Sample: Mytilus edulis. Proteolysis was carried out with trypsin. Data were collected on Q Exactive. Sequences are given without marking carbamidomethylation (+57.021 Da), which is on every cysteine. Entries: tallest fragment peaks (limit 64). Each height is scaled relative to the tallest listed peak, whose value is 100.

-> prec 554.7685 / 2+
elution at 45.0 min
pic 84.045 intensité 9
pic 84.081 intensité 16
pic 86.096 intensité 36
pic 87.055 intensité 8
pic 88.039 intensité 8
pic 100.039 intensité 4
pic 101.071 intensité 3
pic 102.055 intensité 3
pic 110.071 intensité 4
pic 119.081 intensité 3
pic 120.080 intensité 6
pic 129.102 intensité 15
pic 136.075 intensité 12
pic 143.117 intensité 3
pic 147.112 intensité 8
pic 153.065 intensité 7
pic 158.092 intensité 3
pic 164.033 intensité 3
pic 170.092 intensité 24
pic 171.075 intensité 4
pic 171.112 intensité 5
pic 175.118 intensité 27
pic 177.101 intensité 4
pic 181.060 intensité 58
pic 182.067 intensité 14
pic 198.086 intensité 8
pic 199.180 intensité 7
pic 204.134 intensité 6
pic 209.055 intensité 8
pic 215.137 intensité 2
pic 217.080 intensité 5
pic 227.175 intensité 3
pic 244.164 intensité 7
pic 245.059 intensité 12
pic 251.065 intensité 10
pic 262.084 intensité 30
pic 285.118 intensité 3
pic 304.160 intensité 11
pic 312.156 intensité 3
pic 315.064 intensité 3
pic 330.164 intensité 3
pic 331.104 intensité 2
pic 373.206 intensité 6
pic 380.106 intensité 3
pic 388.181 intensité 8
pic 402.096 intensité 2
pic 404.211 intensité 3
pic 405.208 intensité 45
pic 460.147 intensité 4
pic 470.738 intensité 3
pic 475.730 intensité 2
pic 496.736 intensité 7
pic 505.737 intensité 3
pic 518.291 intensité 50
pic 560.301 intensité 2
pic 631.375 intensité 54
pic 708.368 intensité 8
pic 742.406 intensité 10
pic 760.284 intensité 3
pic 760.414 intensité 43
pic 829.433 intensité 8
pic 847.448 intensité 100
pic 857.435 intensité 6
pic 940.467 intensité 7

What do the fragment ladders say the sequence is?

For the precursor at m/z 554.7685 in charge state 2+, the neutral mass is 1107.522 Da.

y-ion series, C-terminus onward, starting at 19.018 (water plus a proton):
y1 175.118: +156.100 = R
y2 304.160: +129.042 = E
y3 405.208: +101.048 = T
y4 518.291: +113.083 = L/I
y5 631.375: +113.084 = L/I
y6 760.414: +129.039 = E
y7 847.448: +87.034 = S
Last y ion to whole peptide (MH+): 261.08 = tentatively C(+57.02) + T, or M(+15.99) + N, order unknown

That gives (261.08 Da)SELLTER; these steps do not settle the rest. Read L as L or I.

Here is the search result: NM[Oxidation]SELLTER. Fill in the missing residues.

NM[Oxidation] accounts for the 261.08 gap (calc. 261.078).
Calculated mass 1107.523 Da; observed 1107.522 Da.

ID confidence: 0.99
Explained peaks: imm. E-H2O 84.045 | imm. L/I 86.096 | a1 87.055 | imm. E 102.055 | y1-NH3 158.092 | y1 175.118 | b2-CH4SO 198.086 | internal-LL-CO 199.180 | internal-LT 215.137 | internal-SE 217.080 | internal-LL 227.175 | b2-NH3 245.059 | b2 262.084 | b3-CH4SO 285.118 | y2 304.160 | internal-SEL-H2O 312.156 | internal-SEL 330.164 | b3-H2O 331.104 | y3-NH3 388.181 | y3 405.208 | b4-H2O 460.147 | y4 518.291 | y5 631.375 | y6-H2O 742.406 | y6 760.414 | y7-H2O 829.433 | y7 847.448